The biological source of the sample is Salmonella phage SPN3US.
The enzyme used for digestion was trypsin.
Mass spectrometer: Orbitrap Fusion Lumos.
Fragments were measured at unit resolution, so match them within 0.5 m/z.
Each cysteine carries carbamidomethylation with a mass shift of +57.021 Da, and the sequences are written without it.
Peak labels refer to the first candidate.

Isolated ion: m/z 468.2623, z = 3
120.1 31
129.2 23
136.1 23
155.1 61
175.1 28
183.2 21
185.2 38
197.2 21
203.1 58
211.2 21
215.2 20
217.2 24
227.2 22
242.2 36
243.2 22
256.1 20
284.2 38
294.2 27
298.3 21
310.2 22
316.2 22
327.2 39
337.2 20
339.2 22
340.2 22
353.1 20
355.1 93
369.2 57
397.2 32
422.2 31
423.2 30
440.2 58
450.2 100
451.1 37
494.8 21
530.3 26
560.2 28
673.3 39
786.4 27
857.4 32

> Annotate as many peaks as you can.
* 129.2 = y1-H2O+
* 203.1 = a2+
* 227.2 = y2-NH3+
* 316.2 = a3+
* 337.2 = y5++
* 397.2 = b4-H2O+
* 422.2 = b8++
* 494.8 = y8++
* 530.3 = y9++
* 560.2 = y4+
* 673.3 = y5+
* 786.4 = y6+
* 857.4 = y7+

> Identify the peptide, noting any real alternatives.
VMIAMALLCRPK
ID confidence: firm

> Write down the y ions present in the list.
y4, y5, y6, y7, y8 and y9.